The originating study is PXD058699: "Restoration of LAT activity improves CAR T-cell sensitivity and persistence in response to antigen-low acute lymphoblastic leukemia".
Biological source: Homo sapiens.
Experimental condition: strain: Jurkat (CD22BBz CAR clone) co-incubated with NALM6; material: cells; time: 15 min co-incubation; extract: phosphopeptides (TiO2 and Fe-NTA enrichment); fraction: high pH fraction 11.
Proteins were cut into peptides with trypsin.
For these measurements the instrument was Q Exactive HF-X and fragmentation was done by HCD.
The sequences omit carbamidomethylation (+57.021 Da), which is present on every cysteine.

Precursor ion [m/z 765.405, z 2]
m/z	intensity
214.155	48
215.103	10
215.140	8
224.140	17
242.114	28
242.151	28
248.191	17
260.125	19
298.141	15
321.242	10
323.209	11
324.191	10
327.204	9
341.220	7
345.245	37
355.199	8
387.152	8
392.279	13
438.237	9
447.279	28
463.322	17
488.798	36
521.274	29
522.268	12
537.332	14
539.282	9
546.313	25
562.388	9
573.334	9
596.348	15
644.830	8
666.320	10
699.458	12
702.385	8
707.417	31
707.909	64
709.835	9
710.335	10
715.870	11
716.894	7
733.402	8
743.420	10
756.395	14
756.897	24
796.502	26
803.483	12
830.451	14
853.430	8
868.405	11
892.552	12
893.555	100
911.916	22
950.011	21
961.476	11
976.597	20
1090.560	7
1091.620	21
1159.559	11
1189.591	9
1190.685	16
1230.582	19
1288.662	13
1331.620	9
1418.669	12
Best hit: QIVDT(+79.97)PPHVAAGLK(+4.03) - 99%
PTMs: phosphorylation on T5 and a SILAC label on K14; Elemental formula: C65H105[2H]4N18O22P; Cleavages seen: 9 of 13; Species: Homo sapiens
Ions assigned: 893.555 is y9, 214.155 is a2, 488.798 is y10-H3PO4²⁺, 242.151 is b2, 447.279 is y9²⁺, 796.502 is y8, 546.313 is y11-H3PO4²⁺, 756.897 is parent-NH3²⁺, 1091.620 is y11-H3PO4, 976.597 is y10-H3PO4, 224.140 is b2-H2O, 463.322 is y5, 1190.685 is y12-H3PO4, 756.395 is parent-H2O²⁺, 1288.662 is y12, 392.279 is y4, 699.458 is y7, 323.209 is b3-H2O, 215.103 is VD internal, 321.242 is y3, 324.191 is b3-NH3, 562.388 is y6, 438.237 is b4-H2O, 539.282 is b5-H3PO4, 1189.591 is y11, 644.830 is y12²⁺, 733.402 is b7-H3PO4, 341.220 is b3